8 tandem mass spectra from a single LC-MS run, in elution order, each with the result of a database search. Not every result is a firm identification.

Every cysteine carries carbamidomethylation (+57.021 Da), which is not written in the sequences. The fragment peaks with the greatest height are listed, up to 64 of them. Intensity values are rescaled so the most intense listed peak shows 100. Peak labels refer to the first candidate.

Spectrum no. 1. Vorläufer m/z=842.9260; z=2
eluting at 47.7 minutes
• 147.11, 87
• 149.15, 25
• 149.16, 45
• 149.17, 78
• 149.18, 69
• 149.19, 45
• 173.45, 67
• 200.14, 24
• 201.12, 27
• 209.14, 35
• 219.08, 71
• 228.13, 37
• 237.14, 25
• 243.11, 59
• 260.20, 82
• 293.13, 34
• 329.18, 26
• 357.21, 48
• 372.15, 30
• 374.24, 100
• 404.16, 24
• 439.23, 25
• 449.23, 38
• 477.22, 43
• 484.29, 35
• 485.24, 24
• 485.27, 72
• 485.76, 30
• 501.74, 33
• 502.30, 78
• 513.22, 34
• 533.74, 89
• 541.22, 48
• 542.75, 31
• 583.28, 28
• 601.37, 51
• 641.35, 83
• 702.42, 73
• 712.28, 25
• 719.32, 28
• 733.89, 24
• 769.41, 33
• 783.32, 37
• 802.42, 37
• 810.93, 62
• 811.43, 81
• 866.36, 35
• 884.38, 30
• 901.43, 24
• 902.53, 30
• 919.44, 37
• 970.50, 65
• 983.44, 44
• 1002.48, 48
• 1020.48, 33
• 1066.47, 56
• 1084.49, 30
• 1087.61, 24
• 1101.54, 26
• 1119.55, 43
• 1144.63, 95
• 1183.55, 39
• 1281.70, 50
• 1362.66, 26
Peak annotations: 147.11 -> y(1); 260.20 -> y(2); 374.24 -> y(3); 502.30 -> y(4); 601.37 -> y(5); 702.42 -> y(6); 902.53 -> y(8); 1087.61 -> y(10); 1144.63 -> y(11); 1281.70 -> y(12); 641.35 -> y(12)^2+; 733.89 -> y(14)^2+; 769.41 -> y(15)^2+; 219.08 -> b(2); 404.16 -> b(4); 541.22 -> b(5); 712.28 -> b(7); 783.32 -> b(8); 884.38 -> b(9); 983.44 -> b(10); 1084.49 -> b(11); 542.75 -> b(11)^2+; 1183.55 -> b(12); 357.21 -> y(3)-NH3; 484.29 -> y(4)-H2O; 485.27 -> y(4)-NH3; 477.22 -> b(5)-CH4SO; 719.32 -> b(8)-CH4SO; 866.36 -> b(9)-H2O; 919.44 -> b(10)-CH4SO; 1020.48 -> b(11)-CH4SO; 1066.47 -> b(11)-H2O; 533.74 -> b(11)-H2O^2+; 1119.55 -> b(12)-CH4SO; 583.28 -> b(12)-H2O^2+; 513.22 -> a(5); 810.93 -> p-CH4SO^2+; 200.14 -> internal VQ-CO; 201.12 -> internal TV; 228.13 -> internal VQ; 243.11 -> internal QN; 329.18 -> internal TVQ; 811.43 -> p-CH4SO^2+ 13C
Proposed peptide: M(ox)AGQHGNATVTVQNLK - confident
Mods: oxidation on M1 | Theoretical neutral mass: 1683.8363 Da | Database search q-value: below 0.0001 | Residues whose order the peaks leave open: G3-Q4

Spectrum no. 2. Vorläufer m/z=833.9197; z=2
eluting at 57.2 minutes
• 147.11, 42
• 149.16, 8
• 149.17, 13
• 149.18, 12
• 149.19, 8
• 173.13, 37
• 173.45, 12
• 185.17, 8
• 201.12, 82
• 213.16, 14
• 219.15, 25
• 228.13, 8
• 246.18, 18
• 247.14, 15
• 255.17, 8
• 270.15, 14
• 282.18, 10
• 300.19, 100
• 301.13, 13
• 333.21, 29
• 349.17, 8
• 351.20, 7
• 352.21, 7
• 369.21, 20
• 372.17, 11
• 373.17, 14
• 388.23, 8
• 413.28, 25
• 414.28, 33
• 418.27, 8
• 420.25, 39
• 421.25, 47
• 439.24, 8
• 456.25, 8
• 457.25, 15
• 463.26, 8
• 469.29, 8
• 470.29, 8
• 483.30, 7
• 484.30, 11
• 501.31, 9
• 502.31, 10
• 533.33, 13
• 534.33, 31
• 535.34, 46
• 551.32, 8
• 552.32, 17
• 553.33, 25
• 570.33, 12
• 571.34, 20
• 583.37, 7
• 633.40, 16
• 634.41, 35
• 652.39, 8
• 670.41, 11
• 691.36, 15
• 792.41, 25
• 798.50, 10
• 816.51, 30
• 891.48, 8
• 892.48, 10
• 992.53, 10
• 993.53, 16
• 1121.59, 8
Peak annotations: 147.11 -> y(1); 246.18 -> y(2); 418.27 -> y(4); 691.36 -> y(7); 792.41 -> y(8); 891.48 -> y(9); 992.53 -> y(10); 247.14 -> b(2); 300.19 -> y(3)-NH3; 219.15 -> a(2)
Proposed peptide: VFGNEQTVTGSETAVK - confident
Mods: none | Theoretical neutral mass: 1665.8210 Da | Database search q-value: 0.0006 | Residues whose order the peaks leave open: V1-F2, G3-Q6, G10-E12, T13-A14

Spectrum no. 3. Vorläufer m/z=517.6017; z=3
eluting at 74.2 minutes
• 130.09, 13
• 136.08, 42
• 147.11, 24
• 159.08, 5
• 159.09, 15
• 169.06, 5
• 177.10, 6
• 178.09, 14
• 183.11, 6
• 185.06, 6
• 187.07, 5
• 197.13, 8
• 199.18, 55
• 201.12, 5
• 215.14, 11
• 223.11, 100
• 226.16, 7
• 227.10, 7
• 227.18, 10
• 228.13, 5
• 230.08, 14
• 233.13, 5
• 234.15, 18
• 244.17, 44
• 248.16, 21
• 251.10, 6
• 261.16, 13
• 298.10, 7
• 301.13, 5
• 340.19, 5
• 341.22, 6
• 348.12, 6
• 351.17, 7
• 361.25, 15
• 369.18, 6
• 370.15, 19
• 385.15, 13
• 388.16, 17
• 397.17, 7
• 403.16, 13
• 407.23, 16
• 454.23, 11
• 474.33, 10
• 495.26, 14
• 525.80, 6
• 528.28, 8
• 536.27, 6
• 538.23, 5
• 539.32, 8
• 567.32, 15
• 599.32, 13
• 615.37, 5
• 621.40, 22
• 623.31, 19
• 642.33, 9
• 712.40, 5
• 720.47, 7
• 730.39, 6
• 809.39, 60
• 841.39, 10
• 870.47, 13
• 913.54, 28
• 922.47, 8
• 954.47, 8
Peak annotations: 147.11 -> y(1); 234.15 -> y(2); 913.54 -> y(8); 525.80 -> y(9)^2+; 251.10 -> b(2); 130.09 -> y(1)-NH3; 223.11 -> a(2); 340.19 -> internal PEI; 341.22 -> internal INL; 370.15 -> internal SYH-H2O; 388.16 -> internal SYH; 454.23 -> internal PEIN; 567.32 -> internal PEINL; 136.08 -> imm(Y)
Proposed peptide: SYSYHPEINLISK - probable
Mods: none | Theoretical neutral mass: 1549.7777 Da | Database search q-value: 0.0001 | Residues whose order the peaks leave open: S1-Y2, S3-Y4, P6-I11

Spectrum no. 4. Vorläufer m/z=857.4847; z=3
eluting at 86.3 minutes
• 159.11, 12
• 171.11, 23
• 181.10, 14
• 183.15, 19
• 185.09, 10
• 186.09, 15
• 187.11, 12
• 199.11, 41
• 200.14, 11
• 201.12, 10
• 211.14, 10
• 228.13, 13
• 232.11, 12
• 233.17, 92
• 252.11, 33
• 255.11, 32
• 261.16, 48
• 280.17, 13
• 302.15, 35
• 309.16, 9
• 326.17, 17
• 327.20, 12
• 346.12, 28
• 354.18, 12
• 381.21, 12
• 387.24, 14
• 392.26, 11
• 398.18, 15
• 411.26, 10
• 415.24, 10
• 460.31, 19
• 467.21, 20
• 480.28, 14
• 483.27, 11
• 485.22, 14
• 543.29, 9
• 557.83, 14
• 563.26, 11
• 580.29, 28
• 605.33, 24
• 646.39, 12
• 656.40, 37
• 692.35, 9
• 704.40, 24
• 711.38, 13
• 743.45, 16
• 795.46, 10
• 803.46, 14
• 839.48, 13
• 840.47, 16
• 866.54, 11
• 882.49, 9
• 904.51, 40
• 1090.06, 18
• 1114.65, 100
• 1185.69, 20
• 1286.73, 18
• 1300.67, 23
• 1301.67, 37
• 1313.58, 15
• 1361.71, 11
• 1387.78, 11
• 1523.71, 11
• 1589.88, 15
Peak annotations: 605.33 -> y(5); 704.40 -> y(6); 803.46 -> y(7); 904.51 -> y(8); 1114.65 -> y(10); 557.83 -> y(10)^2+; 1185.69 -> y(11); 1286.73 -> y(12); 1387.78 -> y(13); 1589.88 -> y(15); 187.11 -> b(2); 882.49 -> b(9); 159.11 -> a(2); 411.26 -> internal PITV
Proposed peptide: VSPTPTVTVVTTTTAPITVVTDNKK - probable
Mods: none | Theoretical neutral mass: 2569.4214 Da | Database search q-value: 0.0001 | Residues whose order the peaks leave open: V1-S2, P3-V9, P16-I17, T21-K25

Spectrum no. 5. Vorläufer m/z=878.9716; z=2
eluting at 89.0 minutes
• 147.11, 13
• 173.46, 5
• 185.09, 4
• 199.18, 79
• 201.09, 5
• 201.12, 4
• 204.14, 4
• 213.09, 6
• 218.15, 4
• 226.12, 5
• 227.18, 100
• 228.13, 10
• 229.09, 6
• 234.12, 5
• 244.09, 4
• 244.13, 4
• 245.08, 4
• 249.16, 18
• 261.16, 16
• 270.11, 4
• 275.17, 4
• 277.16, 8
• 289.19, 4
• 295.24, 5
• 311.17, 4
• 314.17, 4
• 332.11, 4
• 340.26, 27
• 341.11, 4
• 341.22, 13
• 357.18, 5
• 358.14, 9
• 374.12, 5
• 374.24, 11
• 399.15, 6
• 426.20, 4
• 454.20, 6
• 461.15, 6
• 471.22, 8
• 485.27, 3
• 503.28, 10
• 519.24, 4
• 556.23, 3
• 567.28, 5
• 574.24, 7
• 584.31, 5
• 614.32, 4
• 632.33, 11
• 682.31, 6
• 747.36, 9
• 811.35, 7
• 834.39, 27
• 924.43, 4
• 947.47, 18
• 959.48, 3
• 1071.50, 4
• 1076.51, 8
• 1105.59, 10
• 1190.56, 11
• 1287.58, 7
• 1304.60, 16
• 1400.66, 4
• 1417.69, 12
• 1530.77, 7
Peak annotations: 147.11 -> y(1); 261.16 -> y(2); 374.24 -> y(3); 503.28 -> y(4); 632.33 -> y(5); 747.36 -> y(6); 834.39 -> y(7); 947.47 -> y(8); 1076.51 -> y(9); 1190.56 -> y(10); 1304.60 -> y(11); 1417.69 -> y(12); 1530.77 -> y(13); 227.18 -> b(2); 340.26 -> b(3); 244.13 -> y(2)-NH3; 485.27 -> y(4)-H2O; 614.32 -> y(5)-H2O; 1287.58 -> y(11)-NH3; 1400.66 -> y(12)-NH3; 199.18 -> a(2); 201.12 -> internal LS; 228.13 -> internal LN; 229.09 -> internal NN; 244.09 -> internal NE; 245.08 -> internal DE; 332.11 -> internal SDE; 341.22 -> internal ILN; 357.18 -> internal NEL; 358.14 -> internal NNE; 374.12 -> internal DEE; 461.15 -> internal SDEE; 471.22 -> internal LNNE
Proposed peptide: IIILNNELSDEELNK - confident
Mods: none | Theoretical neutral mass: 1755.9254 Da | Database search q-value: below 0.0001 | Residues whose order the peaks leave open: none

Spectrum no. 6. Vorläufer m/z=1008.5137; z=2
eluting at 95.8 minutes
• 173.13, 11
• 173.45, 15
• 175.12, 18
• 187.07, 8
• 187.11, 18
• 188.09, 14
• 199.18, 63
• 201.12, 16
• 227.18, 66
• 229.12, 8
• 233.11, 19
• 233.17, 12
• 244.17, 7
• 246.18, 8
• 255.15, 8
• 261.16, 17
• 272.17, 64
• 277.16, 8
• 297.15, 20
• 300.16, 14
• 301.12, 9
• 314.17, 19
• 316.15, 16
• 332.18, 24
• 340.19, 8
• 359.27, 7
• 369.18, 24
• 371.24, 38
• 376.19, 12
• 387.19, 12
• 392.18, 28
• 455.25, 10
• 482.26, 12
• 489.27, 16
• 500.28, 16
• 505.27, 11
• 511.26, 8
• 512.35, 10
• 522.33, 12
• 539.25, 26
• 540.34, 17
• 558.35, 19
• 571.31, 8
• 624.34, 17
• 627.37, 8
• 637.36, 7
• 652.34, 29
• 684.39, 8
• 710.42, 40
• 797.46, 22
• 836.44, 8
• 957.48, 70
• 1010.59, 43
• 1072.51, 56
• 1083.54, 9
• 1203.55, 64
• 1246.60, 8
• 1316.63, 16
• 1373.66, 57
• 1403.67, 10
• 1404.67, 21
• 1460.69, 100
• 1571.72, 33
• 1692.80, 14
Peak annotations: 1403.67 -> y(12); 201.12 -> b(2); 482.26 -> b(5)-H2O; 173.13 -> a(2)
Proposed peptide: LSLDALGTYAESDEYLKK - possible

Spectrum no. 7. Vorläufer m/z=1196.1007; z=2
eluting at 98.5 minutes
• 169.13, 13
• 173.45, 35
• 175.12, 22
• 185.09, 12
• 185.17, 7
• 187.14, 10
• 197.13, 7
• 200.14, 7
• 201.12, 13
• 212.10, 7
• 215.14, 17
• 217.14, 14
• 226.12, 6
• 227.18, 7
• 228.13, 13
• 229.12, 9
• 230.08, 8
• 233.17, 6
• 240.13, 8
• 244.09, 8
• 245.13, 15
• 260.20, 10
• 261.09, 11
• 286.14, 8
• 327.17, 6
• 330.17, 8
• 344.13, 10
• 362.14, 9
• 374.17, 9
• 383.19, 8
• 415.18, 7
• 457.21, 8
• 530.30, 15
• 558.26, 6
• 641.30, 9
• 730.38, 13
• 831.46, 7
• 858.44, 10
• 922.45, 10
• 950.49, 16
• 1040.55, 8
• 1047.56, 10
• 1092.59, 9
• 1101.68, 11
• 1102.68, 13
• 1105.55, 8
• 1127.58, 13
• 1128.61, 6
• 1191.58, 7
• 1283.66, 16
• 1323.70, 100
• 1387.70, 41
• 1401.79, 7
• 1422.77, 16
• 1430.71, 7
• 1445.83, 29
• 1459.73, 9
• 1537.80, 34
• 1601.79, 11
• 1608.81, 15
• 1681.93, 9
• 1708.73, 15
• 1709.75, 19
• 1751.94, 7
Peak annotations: 175.12 -> y(1); 530.30 -> y(4); 730.38 -> y(6); 858.44 -> y(7); 1191.58 -> y(10); 1387.70 -> y(12); 1601.79 -> y(14); 245.13 -> b(2); 374.17 -> b(3); 1040.55 -> y(9)-CH4SO; 1127.58 -> y(10)-CH4SO; 1323.70 -> y(12)-CH4SO; 1422.77 -> y(13)-CH4SO; 1537.80 -> y(14)-CH4SO; 1751.94 -> y(16)-CH4SO; 457.21 -> b(4)-H2O; 558.26 -> b(5)-H2O; 217.14 -> a(2); 330.17 -> internal TID; 344.13 -> internal MET-H2O; 362.14 -> internal MET
Proposed peptide: LMETTTIDVPVSM(ox)VQAEIQNR - probable
Mods: oxidation on M13 | Theoretical neutral mass: 2390.1821 Da | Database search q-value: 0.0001 | Residues whose order the peaks leave open: L1-M2, T4-I7, D8-V9, P10-V11, S12-V14, A16-E17, I18-N20

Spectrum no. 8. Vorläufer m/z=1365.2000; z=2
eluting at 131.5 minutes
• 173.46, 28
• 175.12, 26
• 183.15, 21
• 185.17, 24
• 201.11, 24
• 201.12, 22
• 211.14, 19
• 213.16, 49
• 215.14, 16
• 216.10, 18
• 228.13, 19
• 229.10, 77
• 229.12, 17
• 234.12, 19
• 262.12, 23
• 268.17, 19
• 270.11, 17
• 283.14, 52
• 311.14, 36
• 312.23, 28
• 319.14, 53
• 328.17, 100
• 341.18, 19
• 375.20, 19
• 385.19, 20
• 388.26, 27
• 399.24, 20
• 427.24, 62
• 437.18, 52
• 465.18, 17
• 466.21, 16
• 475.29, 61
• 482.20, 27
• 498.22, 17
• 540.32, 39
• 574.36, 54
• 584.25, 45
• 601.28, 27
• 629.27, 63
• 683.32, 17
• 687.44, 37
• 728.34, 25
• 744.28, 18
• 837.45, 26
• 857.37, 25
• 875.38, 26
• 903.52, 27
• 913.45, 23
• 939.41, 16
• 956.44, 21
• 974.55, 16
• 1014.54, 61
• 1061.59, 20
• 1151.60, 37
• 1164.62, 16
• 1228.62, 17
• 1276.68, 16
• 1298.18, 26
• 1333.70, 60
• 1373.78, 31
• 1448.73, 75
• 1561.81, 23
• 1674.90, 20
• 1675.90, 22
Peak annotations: 388.26 -> y(4); 475.29 -> y(5); 574.36 -> y(6); 687.44 -> y(7); 903.52 -> y(9); 974.55 -> y(10); 1061.59 -> y(11); 1276.68 -> y(14); 1333.70 -> y(15); 311.14 -> b(2); 482.20 -> b(4); 629.27 -> b(5); 857.37 -> b(7); 956.44 -> b(8); 465.18 -> b(4)-NH3; 939.41 -> b(8)-NH3; 283.14 -> a(2); 601.28 -> a(5); 216.10 -> internal GSA; 312.23 -> internal VVL; 319.14 -> internal FGN; 328.17 -> internal PMV; 427.24 -> internal PMVV; 466.21 -> internal FGNF; 540.32 -> internal PMVVL
Proposed peptide: YFGNFPMVVLINGGSASASEIVSGALK as its M+1 isotope - probable
Mods: none | Theoretical neutral mass: 2727.3942 Da | Residues whose order the peaks leave open: Y1-F2, G3-N4, P6-M7, V9-N12, G14-A16, S19-E20, G24-K27

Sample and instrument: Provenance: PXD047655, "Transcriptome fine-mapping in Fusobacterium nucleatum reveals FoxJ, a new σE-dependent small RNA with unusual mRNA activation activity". The specimen is from Fusobacterium nucleatum subsp. nucleatum ATCC 23726. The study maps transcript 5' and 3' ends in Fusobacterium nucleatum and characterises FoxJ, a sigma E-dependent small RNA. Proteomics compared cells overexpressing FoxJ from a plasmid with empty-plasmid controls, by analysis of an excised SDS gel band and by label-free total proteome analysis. The sample: strain: ATCC 23726; material: cells; genome: NZ_CP028109.1. Proteins were cut into peptides with trypsin. Which instrument and fragmentation? Orbitrap Fusion and HCD.